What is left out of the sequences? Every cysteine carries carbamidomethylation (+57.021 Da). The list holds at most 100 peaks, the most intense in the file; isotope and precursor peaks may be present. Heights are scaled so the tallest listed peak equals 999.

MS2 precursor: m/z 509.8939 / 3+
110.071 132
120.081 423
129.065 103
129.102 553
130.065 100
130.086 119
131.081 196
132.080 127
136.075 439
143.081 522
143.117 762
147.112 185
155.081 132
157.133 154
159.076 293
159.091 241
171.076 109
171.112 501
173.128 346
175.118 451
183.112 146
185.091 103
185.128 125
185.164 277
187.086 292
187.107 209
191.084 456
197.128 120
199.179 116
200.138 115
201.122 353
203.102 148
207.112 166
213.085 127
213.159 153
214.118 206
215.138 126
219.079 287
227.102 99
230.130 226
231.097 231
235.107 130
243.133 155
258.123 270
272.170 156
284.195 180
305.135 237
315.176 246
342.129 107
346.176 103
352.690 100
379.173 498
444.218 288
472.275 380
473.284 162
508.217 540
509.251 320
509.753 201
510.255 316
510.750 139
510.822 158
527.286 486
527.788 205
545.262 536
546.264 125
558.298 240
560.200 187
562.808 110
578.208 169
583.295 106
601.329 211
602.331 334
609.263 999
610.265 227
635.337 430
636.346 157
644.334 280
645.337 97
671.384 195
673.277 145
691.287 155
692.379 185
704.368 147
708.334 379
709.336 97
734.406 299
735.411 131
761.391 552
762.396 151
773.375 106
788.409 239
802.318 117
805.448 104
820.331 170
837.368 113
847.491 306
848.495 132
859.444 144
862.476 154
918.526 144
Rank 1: SMETELEVTEGM[Oxidation]R, probability 99%
Modified residues: oxidation on M12
Chemical formula: C60H102N16O26S2
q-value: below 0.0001
Measured neutral mass: 1526.660 Da
Order not shown by the fragments: S1-M2, E3-E5, G11-M12
Explained peaks: y(1) (175.118) | a(2) (191.084) | b(2) (219.079) | y(5)^2 (305.135) | y(3)-64 (315.176) | y(3) (379.173) | y(4)-64 (444.218) | y(4) (508.217) | y(5)-64 (545.262) | y(5)-64+i (546.264) | b(5)-18 (560.200) | b(5) (578.208) | y(5) (609.263) | y(5)+i (610.265) | y(6)-64 (644.334) | y(6)-64+i (645.337) | b(6)-18 (673.277) | b(6) (691.287) | y(6) (708.334) | y(6)+i (709.336) | y(7)-64 (773.375) | b(7)-18 (802.318) | b(7) (820.331) | y(7) (837.368)

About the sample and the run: Protease used: trypsin. Data were collected with HCD fragmentation on Q Exactive.